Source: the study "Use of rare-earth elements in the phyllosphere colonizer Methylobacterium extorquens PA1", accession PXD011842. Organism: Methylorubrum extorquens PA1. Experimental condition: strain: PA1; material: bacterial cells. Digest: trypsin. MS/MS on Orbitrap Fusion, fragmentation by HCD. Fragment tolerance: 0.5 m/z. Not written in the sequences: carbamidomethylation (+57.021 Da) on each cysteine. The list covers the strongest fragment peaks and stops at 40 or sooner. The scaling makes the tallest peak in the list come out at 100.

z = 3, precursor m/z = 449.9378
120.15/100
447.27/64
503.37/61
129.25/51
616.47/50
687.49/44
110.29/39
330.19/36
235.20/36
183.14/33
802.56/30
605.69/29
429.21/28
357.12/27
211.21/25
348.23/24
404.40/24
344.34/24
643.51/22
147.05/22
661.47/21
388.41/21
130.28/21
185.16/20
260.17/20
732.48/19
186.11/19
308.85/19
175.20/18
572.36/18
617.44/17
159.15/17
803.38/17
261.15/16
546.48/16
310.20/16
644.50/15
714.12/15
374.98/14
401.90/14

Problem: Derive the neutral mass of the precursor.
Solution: 1346.792 Da, obtained as 3 × (m/z − 1.00728).

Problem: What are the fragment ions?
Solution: 147.05: y1 +K; 260.17: y2 +L; 388.41: y3 +K; 503.37: y4 +D; 616.47: y5 +L; 308.85: y5²⁺; 687.49: y6 +A; 344.34: y6²⁺; 802.56: y7 +D; 401.90: y7²⁺; 404.40: y11³⁺; 235.20: b2 +HP; 348.23: b3 +L; 447.27: b4 +V; 546.48: b5 +V; 661.47: b6 +D; 732.48: b7 +A; 129.25: y1-H2O; 330.19: b3-H2O; 429.21: b4-H2O; 110.29: H immonium; 617.44: y5 M+1; 803.38: y7 M+1

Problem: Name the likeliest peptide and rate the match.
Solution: HPLVVDALDKLK
Probability correct: 99%

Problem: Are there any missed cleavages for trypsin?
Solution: The sequence shows 1: after K10.

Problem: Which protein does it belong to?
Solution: Tetratricopeptide TPR_2 repeat protein (TK0001_2633, A0A2N9APG1), residues 252 to 263; the same sequence is also encoded elsewhere (other genes: 2).